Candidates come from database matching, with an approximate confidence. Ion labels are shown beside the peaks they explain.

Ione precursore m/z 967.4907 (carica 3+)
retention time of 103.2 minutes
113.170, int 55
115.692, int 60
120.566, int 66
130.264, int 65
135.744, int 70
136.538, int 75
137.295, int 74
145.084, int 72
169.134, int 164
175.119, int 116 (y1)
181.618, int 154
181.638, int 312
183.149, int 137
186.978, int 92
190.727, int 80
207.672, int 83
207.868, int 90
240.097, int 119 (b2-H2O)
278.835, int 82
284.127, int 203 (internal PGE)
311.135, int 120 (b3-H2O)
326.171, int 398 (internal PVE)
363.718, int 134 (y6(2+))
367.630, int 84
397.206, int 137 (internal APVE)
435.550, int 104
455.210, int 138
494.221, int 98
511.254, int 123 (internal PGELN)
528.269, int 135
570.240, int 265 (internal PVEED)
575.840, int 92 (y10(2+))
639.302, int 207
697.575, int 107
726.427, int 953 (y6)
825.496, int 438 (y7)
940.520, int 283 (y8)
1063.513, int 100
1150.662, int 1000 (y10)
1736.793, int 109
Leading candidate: EQAPVEEDITPGELNQPIDVPQLNVR (tentative)
Measured neutral mass: 2899.450 Da

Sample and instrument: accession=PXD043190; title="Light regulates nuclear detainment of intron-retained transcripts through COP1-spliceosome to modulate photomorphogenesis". The sample material stems from Arabidopsis thaliana. Conditions of this sample: genotype: DCS2 overexpression (YFP tag); treatment: immunoprecipitation bait DCS2 (YFP tag). The protein sample was treated with trypsin for digestion. Instrument = Orbitrap Fusion; fragmentation = HCD.